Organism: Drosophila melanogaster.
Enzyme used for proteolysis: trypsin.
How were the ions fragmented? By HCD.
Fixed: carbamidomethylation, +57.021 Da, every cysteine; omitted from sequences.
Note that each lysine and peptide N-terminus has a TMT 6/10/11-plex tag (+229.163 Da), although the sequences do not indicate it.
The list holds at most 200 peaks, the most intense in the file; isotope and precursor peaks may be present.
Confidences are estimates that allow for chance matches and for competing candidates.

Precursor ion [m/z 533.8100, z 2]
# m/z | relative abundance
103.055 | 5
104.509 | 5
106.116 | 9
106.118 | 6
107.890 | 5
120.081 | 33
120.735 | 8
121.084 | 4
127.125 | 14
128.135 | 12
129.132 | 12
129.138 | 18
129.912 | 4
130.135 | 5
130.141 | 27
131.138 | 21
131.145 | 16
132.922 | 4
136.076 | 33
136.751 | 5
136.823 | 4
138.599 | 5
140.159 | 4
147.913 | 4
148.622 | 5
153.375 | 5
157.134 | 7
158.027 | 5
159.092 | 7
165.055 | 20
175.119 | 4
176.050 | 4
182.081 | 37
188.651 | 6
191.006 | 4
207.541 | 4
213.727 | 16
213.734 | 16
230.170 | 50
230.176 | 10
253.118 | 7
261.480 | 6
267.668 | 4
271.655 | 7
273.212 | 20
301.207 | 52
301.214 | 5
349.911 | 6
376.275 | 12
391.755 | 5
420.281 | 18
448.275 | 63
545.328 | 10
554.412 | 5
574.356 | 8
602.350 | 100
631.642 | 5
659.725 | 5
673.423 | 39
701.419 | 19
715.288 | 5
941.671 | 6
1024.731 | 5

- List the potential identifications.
  AFPGVLAY (0.99)

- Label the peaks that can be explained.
  602.35 b4; 448.28 b2; 301.21 b1; 230.17 cleaved tag; 673.42 a5; 182.08 y1; 136.08 imm(Y); 120.08 imm(F); 130.14 tag reporter; 131.14 tag reporter; 273.21 a1; 701.42 b5; 420.28 a2; 129.14 tag reporter; 131.15 tag reporter; 127.13 tag reporter; 129.13 tag reporter; 128.14 tag reporter; 545.33 b3; 574.36 a4; 253.12 y2; 130.14 tag reporter; 121.08 imm(F) 13C